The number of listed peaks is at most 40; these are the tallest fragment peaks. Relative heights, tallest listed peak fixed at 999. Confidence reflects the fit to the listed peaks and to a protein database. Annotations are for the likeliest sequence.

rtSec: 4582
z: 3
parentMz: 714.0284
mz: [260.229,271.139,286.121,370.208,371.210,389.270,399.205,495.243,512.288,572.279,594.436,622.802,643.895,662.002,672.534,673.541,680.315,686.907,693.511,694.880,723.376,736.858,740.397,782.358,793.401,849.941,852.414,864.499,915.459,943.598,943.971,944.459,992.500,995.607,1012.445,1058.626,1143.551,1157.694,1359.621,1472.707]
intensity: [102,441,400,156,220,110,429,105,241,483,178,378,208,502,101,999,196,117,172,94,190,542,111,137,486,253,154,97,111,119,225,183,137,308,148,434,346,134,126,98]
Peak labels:
y6 723.376
y7 +E 852.414
y8++ +H 495.243
y10 +PG 1143.551
y10++ 572.279
y11++ +T 622.802
y12 +D 1359.621
y12++ 680.315
y13 +I 1472.707
y13++ 736.858
y14++ +I 793.401
y15++ +L 849.941
y16++ +M 915.459
y17++ +G 943.971
y18++ +P 992.500
y18+++ 662.002
int. PGM 286.121
int. PGML 399.205
int. PGMLI 512.288
Assignment: [Carbamyl]-IPGMLIIDTPGHESFSNLR
Match probability: 99%
Runners-up: none
PTMs: carbamylation on the N-terminus; Formula: C94H150N26O29S; Intensity explained: 54%; Bonds covered: 12 of 18; From protein: Eukaryotic translation initiation factor 5B (EIF5B, O60841); Protein positions: 695-713; Measured neutral mass: 2139.063 Da; Order not fixed by the main ion series: P10-G11, S14-R19

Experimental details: The sample analysed here came from Homo sapiens. The sample: strain: BT-474; material: cultured breast cancer cells; extract: full proteome, hydrophilic strong anion exchange fractionation; fraction: 9. Digested with trypsin. MS/MS fragmentation: HCD.